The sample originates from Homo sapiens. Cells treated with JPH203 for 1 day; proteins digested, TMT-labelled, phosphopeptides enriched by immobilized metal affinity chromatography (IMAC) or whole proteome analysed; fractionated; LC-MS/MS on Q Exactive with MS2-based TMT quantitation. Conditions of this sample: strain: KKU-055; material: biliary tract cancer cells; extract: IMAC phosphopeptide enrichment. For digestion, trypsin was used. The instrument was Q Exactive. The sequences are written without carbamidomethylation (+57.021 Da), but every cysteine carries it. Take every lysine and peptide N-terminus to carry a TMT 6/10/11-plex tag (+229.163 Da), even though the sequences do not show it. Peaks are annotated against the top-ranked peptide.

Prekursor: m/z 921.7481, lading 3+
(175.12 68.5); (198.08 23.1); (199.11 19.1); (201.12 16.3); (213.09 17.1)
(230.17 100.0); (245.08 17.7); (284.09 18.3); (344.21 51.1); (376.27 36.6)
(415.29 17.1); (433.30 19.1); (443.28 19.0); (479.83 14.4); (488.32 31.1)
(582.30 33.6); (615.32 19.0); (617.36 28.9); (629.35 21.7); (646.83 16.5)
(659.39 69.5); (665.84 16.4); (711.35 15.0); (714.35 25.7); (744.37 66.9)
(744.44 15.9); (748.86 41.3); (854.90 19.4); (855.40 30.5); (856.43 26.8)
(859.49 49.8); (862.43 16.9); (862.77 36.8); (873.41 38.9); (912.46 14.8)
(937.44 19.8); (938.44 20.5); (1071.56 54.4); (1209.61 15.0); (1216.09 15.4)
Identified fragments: 175.12: y_1, 488.32: y_4, 617.36: y_5, 859.49: y_7, 1071.56: y_9, 344.21: b_1, 443.28: b_2, 629.35: b_4, 744.37: b_5, 873.41: b_6, 615.32: b_9++, 855.40: b_6-H2O, 714.35: b_11-H3PO4++, 415.29: a_2, 201.12: int LS, 213.09: int PD, 245.08: int ED, 230.17: whole tag
Leading candidate: NVGEDELSRES[Phospho]S[Phospho]PDIEEISLR
Confidence: probable, 85%
Runners-up: NVGEDELS[Phospho]RESS[Phospho]PDIEEISLR - unlikely, 15%
Positional isomers that this scan does not fully resolve.
Modifications: phosphorylation on S11 and phosphorylation on S12
Molecular formula: C105[13C]4H182N29[15N]O49P2
Theoretical neutral mass: 2762.2252 Da
Bond coverage: 11 of 20
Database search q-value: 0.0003
From protein: Armadillo repeat-containing X-linked protein 4 (ARMCX4, Q5H9R4)
Location: 1881-1901
Organism: Homo sapiens
Residues the ladder does not order: G3-E4, L7-R9, E10-S12, P13-D14, I15-E16, I18-L20